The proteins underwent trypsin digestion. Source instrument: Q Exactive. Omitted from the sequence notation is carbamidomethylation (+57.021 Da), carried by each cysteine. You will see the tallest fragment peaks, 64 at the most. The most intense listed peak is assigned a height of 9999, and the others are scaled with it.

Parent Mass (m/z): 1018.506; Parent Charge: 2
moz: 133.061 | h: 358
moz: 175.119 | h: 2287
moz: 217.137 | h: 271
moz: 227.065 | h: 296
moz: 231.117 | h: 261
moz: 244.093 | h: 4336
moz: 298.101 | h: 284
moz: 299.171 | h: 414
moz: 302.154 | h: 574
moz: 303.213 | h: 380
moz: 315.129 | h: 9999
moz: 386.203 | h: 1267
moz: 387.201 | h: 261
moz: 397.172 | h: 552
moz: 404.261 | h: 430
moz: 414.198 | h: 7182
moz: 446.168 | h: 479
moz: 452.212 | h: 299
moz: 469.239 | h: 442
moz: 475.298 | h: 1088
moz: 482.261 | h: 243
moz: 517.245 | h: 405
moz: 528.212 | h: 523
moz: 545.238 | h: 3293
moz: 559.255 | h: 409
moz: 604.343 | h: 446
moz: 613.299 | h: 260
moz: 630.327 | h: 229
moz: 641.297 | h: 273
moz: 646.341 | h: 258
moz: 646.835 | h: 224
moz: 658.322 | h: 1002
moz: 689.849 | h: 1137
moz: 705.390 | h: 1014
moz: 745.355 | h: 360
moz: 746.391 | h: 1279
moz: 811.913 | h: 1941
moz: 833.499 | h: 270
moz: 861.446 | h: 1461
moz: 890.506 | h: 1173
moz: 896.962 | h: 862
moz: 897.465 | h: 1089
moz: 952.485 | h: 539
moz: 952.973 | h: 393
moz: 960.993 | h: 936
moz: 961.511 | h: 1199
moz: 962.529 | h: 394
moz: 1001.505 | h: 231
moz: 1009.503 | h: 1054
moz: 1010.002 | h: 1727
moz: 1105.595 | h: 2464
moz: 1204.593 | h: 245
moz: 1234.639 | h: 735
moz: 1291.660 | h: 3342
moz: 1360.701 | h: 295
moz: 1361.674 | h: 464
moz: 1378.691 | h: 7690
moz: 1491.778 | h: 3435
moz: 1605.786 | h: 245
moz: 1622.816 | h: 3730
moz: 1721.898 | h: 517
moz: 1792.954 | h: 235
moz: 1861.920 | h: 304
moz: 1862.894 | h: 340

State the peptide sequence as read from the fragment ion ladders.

Since the precursor at m/z 1018.506 has charge 2+, its neutral mass is 2034.997 Da.

From a start of water plus a proton (19.018), the y ions read from the C-terminal end:
y1 175.119: +156.101 = R
y2 303.213: +128.094 = K
y3 404.261: +101.048 = T
y4 475.298: +71.037 = A
y5 604.343: +129.045 = E
y6 705.390: +101.047 = T
y8 890.506: +185.116 = maybe G + K; order not shown
y 1105.595: +215.089 = maybe N + T, or Q + S; order not shown
y 1234.639: +129.044 = E
y 1291.660: +57.021 = G
y 1378.691: +87.031 = S
y 1491.778: +113.087 = L/I
y 1622.816: +131.038 = M
y 1721.898: +99.082 = V
Delta mass, final y ion to intact peptide (MH+): 314.11 = a stretch of undetermined residues

Reading the b ions from the N-terminus, with a proton (1.007) as the start:
b2 244.093: +243.086 = maybe D + Q, or E + N, or G + W; order not shown
b3 315.129: +71.036 = A
b4 414.198: +99.069 = V
b5 545.238: +131.040 = M
b6 658.322: +113.084 = L/I
b7 745.355: +87.033 = S

The steps fix <243.086>AVMLSGE<215.089><185.116>TEATKR, where a mass stands for residues that they leave open. Read L as L or I.

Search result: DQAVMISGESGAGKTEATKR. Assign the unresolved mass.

Gap 243.086 -> DQ (243.086)
Gap 215.089 -> SGA (215.091)
Gap 185.116 -> GK (185.116)
Whole peptide: calculated 2035.000 Da, measured 2034.997.

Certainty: very strong, 99%
Annotation: 315.129 is b3+, 1378.691 is y14+, 414.198 is b4+, 244.093 is b2+, 1622.816 is y16+, 1491.778 is y15+, 1291.660 is y13+, 545.238 is b5+, 1105.595 is y11+, 175.119 is y1+, 811.913 is y16++, 1010.002 is p-NH3++, 861.446 is y17++, 746.391 is y15++, 386.203 is a4+, 890.506 is y8+, 689.849 is y14++, 897.465 is y18++ iso1, 475.298 is y4+, 1009.503 is p-H2O++, 705.390 is y6+, 658.322 is b6+, 960.993 is y19++, 896.962 is y18++, 1234.639 is y12+, 302.154 is int(AVM), 397.172 is b4-NH3+, 952.485 is y19-NH3++, 528.212 is b5-NH3+, 1721.898 is y17+, 1361.674 is y14-NH3+, 604.343 is y5+, 404.261 is y3+, 299.171 is int(QAV), 517.245 is a5+, 303.213 is y2+, 745.355 is b7+, 227.065 is b2-NH3+, 298.101 is b3-NH3+, 641.297 is b6-NH3+, 231.117 is int(VM), 1605.786 is y16-NH3+, 630.327 is a6+